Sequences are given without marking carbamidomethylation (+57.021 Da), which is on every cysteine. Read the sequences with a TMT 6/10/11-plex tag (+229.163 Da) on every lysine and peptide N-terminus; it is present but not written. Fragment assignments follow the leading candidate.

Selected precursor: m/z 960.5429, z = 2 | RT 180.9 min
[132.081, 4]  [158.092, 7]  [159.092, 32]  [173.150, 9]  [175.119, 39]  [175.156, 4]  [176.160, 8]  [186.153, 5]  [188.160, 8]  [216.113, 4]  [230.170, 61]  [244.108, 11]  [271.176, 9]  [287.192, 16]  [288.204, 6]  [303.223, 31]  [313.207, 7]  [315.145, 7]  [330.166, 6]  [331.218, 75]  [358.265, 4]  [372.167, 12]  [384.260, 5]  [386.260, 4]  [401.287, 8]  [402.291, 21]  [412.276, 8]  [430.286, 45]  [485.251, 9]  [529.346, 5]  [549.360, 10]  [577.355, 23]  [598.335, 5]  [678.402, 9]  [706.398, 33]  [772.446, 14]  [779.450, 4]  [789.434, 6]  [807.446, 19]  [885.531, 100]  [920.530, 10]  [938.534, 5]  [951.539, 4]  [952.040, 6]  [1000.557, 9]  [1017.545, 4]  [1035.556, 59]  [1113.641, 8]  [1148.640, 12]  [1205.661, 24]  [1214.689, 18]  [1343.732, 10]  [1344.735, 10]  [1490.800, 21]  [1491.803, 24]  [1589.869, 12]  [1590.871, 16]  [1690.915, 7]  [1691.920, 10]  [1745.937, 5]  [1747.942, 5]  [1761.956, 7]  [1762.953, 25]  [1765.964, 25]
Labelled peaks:
ion	m/z
y1 +R	175.119
y2 +L	288.204
y3 +L	401.287
y4 +Q	529.346
y6 +GW	772.446
y7 +I	885.531
y8 +D	1000.557
y9 +L	1113.641
y10 +T	1214.689
y11 +E	1343.732
y12 +F	1490.800
y13 +V	1589.869
b1 +T	331.218
b2 +V	430.286
b3 +F	577.355
b4 +E	706.398
b5 +T	807.446
b6 +L	920.530
b7 +D	1035.556
b8 +I	1148.640
b9 +G	1205.661
y1-NH3	158.092
y2-NH3	271.176
y3-NH3	384.260
b2-H2O	412.276
b5-H2O	789.434
b7-H2O	1017.545
a1	303.223
a2	402.291
a3	549.360
a4	678.402
a5	779.450
parent-H2O++	951.539
int. GW-CO	216.113
int. GW	244.108
int. WQ	315.145
int. TLD	330.166
int. GWQ	372.167
int. IGWQ	485.251
W immonium	159.092
whole tag	230.170
parent-H2O++ M+1	952.040
y11 M+1	1344.735
y12 M+1	1491.803
y13 M+1	1590.871
Peptide call: TVFETLDIGWQLLR
Probability: 0.99
Modifications: only the fixed ones
Chemical formula: C87[13C]4H143N20[15N]O24
Theoretical neutral mass: 1919.0719 Da
Matched intensity: 84%
Bond coverage: 13 of 13
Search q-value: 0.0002
From protein: V-type proton ATPase subunit B, brain isoform (ATP6V1B2, P21281)
Position in protein: 472-485
Taxon: Homo sapiens
Precursor neutral mass: 1919.071 Da
Residues the ladder does not order: none

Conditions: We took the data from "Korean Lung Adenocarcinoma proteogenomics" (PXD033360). Organism of origin: Homo sapiens. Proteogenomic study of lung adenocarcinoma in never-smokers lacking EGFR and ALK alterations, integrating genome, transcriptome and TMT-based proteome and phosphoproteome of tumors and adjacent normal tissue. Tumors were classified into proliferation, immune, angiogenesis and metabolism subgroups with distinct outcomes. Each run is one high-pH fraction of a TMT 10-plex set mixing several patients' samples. For digestion, trypsin was used. Measured on Q Exactive (HCD).